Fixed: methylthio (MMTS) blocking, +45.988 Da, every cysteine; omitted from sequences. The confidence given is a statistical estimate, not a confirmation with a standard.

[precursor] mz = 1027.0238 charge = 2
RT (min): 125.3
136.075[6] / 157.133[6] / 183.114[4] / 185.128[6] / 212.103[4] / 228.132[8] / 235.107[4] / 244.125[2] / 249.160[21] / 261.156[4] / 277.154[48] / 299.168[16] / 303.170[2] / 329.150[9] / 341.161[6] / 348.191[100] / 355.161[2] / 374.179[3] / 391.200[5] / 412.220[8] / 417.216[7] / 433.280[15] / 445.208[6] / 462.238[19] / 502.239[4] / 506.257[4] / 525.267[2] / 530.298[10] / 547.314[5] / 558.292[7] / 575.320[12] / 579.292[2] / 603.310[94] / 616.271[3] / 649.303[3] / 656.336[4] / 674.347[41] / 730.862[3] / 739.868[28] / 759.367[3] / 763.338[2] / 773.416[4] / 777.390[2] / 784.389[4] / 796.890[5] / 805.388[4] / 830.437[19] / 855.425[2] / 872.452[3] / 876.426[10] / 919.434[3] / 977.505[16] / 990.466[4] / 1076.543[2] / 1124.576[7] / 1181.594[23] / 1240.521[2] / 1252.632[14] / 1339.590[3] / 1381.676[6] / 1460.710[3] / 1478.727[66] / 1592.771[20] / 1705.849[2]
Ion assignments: 261.16 -> y2 +NK, 506.26 -> y5 +GTS, 603.31 -> y6 +P, 674.35 -> y7 +A, 773.42 -> y8 +V, 830.44 -> y9 +G, 977.51 -> y10 +F, 1124.58 -> y11 +F, 1181.59 -> y12 +G, 1252.63 -> y13 +A, 1381.68 -> y14 +E, 1478.73 -> y15 +P, 739.87 -> y15^2, 1592.77 -> y16 +N, 796.89 -> y16^2, 277.15 -> b2 +LY, 348.19 -> b3 +A, 575.32 -> b5 +IN, 872.45 -> b8 +PEA, 1076.54 -> b10 +GF, 1705.85 -> b17, 656.34 -> y7-H2O, 1460.71 -> y15-H2O, 730.86 -> y15-H2O^2, 558.29 -> b5-NH3, 784.39 -> b7-NH3, 855.43 -> b8-NH3, 249.16 -> a2, 157.13 -> AI-CO internal, 185.13 -> AI internal, 212.10 -> NP internal, 228.13 -> IN internal, 235.11 -> YA internal, 355.16 -> PEAG internal, 462.24 -> YAIN internal, 649.30 -> PEAGFF internal, 136.08 -> immonium Y
Peptide call: LYAINPEAGFFGVAPGTSNK
Confidence in the match: 99%
Modified residues: none | Monoisotopic mass: 2052.0316 Da | Precursor mass error: +0.7 ppm | Intensity explained: 81% | Measured neutral mass: 2052.033 Da

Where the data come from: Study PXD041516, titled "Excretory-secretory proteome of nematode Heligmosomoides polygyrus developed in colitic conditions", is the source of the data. Taxon: Heligmosomoides polygyrus bakeri. Experimental condition: material: excretory-secretory products; time: L4 stage (6 days post infection). Peptides were produced with trypsin as the protease. The mass spectrometer used for acquisition was LTQ Orbitrap Elite.